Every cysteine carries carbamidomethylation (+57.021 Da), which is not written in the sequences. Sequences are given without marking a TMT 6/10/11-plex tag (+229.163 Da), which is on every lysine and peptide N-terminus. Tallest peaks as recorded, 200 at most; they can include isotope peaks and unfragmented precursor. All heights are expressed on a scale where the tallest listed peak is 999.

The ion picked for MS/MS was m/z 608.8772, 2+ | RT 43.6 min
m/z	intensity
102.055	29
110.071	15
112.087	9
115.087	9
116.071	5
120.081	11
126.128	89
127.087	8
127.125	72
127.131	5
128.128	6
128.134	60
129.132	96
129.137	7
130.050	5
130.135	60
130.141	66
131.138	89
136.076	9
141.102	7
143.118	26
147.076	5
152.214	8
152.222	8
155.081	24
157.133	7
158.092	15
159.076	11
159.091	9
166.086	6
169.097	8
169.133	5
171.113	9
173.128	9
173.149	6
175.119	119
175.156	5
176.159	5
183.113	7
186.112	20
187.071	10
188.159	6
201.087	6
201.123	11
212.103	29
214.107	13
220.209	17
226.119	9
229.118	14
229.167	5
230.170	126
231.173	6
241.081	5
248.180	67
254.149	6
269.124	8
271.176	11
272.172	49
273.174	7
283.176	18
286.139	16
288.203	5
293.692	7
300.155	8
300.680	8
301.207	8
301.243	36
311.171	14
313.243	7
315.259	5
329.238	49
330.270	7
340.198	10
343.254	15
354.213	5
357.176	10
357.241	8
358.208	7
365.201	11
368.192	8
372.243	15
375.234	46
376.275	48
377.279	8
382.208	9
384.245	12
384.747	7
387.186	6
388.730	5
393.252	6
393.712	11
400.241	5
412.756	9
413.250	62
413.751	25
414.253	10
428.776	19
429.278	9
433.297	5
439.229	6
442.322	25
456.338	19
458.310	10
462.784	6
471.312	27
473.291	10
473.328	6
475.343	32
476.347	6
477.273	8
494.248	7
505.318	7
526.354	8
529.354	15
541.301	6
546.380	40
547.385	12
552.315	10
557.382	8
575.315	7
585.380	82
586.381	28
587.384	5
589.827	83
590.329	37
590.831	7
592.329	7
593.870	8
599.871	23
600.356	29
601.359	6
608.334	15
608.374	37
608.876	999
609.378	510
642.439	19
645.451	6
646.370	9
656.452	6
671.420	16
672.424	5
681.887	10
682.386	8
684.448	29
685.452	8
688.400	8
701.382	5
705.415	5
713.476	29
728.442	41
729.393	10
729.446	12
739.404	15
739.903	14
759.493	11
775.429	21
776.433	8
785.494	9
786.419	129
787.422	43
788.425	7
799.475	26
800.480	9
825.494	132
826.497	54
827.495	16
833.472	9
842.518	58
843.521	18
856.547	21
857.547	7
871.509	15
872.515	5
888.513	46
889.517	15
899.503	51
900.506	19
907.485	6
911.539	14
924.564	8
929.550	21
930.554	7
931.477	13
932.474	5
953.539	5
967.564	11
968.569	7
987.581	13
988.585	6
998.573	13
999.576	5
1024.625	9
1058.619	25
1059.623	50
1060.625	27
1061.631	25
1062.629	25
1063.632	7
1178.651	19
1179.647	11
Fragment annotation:
102.055: immonium E
112.087: immonium R-NH3
126.128: reporter ion
127.125: reporter ion
127.131: reporter ion
128.128: reporter ion
128.134: reporter ion
129.132: reporter ion
129.137: reporter ion
130.135: reporter ion
130.141: reporter ion
131.138: reporter ion
158.092: y1-NH3
175.119: y1
230.170: cleaved tag
231.173: cleaved tag iso1
271.176: y2-NH3
288.203: y2
301.243: a1
329.238: b1
358.208: y3-NH3
375.234: y3
442.322: b2
529.354: b3
575.315: y5
599.871: p-H2O++
608.876: p++
609.378: p++ iso1
642.439: b4
688.400: y6
713.476: b5
775.429: y7
776.433: y7 iso1
842.518: b6
843.521: b6 iso1
888.513: y8
889.517: y8 iso1
911.539: b7-H2O
929.550: b7
930.554: b7 iso1
1024.625: b8-H2O
Top candidate: VLSLAESIR
Probability: 99%
Alternatives: nothing close
Modifications: only the fixed ones
Intensity explained: 53%
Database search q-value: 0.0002
Order not shown by the fragments: none

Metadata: Sample: Oceanidesulfovibrio marinus. Proteins were cut into peptides with trypsin. Which instrument and fragmentation? Q Exactive Plus and HCD.